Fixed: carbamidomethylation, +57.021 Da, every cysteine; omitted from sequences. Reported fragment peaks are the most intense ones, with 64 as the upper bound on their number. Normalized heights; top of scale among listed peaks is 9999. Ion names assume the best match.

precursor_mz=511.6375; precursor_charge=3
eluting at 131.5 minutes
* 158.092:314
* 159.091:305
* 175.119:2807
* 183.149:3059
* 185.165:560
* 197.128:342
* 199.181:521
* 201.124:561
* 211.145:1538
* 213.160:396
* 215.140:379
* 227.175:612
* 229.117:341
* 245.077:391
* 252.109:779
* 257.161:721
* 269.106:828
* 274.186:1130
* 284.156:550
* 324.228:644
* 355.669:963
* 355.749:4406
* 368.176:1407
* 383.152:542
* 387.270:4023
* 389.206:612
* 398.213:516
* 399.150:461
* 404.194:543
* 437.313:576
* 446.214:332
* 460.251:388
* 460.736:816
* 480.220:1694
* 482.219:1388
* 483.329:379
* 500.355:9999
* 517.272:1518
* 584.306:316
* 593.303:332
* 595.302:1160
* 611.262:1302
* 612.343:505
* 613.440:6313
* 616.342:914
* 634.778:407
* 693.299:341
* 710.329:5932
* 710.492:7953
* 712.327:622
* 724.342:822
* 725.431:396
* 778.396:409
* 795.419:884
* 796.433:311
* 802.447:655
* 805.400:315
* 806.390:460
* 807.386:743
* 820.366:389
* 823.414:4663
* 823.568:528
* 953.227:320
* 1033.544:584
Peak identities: 175.12 is y1+, 274.19 is y2+, 387.27 is y3+, 500.36 is y4+, 613.44 is y5+, 710.49 is y6+, 355.75 is y6++, 823.57 is y7+, 368.18 is b3+, 482.22 is b4+, 595.30 is b5+, 710.33 is b6+, 355.67 is b6++, 823.41 is b7+, 460.74 is b8++, 1033.54 is b9+, 517.27 is b9++, 158.09 is y1-NH3+, 257.16 is y2-NH3+, 483.33 is y4-NH3+, 693.30 is b6-NH3+, 805.40 is b7-H2O+, 806.39 is b7-NH3+, 795.42 is a7+, 183.15 is int. LP-CO, 185.17 is int. LV-CO, 199.18 is int. LL-CO, 201.12 is int. LD-CO, 211.15 is int. LP, 213.16 is int. LV, 227.18 is int. LL, 229.12 is int. LD, 252.11 is int. HN, 269.11 is int. MH, 324.23 is int. LPL, 383.15 is int. MHN, 437.31 is int. LPLL, 480.22 is int. HNLD
Best hit: VMHNLDLPLLLVR
Certainty: 99%
Close rivals: none in contention
Modified residues: none
Elemental formula: C70H121N19O17S
Monoisotopic mass: 1531.8909 Da
Intensity explained: 84%
Bonds covered: 10 of 12
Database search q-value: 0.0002
Protein: UspA domain-containing protein (aq_1024, O67136)
Protein positions: 263-275
Organism: Aquifex aeolicus
Peptide ends: one end was not made by the enzyme
Stretches of unproven order: V1-H3

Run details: The sample derives from Aquifex aeolicus. Experimental condition: strain: VF5; material: cells; medium: SME mineral medium with thiosulfate under H2/CO2; time: late exponential phase; extract: total protein extract (5% SDS), S-Trap digestion. Peptides were generated by digestion with trypsin. MS/MS on Q Exactive, fragmentation by HCD.